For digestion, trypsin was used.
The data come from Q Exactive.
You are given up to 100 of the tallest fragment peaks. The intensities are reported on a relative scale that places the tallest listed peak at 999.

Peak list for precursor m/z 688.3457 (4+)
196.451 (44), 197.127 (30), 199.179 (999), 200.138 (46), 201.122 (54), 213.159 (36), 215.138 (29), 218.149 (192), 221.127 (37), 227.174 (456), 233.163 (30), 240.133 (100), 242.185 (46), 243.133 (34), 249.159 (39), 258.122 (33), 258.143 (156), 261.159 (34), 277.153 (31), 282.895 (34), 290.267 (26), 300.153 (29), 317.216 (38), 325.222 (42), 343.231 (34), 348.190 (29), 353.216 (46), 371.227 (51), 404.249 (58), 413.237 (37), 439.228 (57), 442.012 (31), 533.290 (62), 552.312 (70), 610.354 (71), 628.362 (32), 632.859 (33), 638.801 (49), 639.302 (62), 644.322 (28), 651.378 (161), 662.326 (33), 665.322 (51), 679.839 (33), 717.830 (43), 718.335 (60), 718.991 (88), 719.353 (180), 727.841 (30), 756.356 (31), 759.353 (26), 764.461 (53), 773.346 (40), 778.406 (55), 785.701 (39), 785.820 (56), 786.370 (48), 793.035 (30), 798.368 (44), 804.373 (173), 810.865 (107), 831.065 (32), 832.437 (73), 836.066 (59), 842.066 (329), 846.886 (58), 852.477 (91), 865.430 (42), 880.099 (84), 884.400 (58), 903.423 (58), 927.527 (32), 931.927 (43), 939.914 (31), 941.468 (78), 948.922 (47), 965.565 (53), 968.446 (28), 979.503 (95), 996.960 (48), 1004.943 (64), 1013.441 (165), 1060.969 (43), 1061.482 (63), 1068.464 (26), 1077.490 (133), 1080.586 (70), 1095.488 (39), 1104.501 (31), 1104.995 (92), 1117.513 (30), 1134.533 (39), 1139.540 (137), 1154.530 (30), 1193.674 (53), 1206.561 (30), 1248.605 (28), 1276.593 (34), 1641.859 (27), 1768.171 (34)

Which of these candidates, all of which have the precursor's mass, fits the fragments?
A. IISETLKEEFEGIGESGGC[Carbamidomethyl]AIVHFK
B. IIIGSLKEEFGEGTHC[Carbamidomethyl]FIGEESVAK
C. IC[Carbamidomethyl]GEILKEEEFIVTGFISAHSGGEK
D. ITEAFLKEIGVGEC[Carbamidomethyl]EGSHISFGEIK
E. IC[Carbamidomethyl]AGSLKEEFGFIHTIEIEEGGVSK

IIIGSLKEEFGEGTHC[Carbamidomethyl]FIGEESVAK, listed as B. Matched b and y ions by option: 3 for A, 21 for B, 1 for C, 2 for D and 0 for E.

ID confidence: 0.99
Peak annotations:
a2 199.179
y2-H2O 200.138
y2-NH3 201.122
y2 218.149
b2 227.174
int(FI-CO) 233.163
int(LK) 242.185
y5-H2O²⁺ 258.143
int(FI) 261.159
int(IGE) 300.153
y3 317.216
int(LKE-H2O) 353.216
int(LKE) 371.227
y4 404.249
y5 533.290
y11²⁺ 638.801
y11²⁺ 13C 639.302
y6-H2O 644.322
y6 662.326
y13²⁺ 717.830
y13²⁺ 13C 718.335
y7 719.353
y20³⁺ 756.356
y14-H2O²⁺ 773.346
y22³⁺ 804.373
y15²⁺ 810.865
y8 832.437
y23³⁺ 842.066
y16²⁺ 884.400
y17-H2O²⁺ 939.914
y17²⁺ 948.922
b9-H2O 965.565
y9 979.503
y18²⁺ 1013.441
y19²⁺ 1077.490
y10 1139.540
y11 1276.593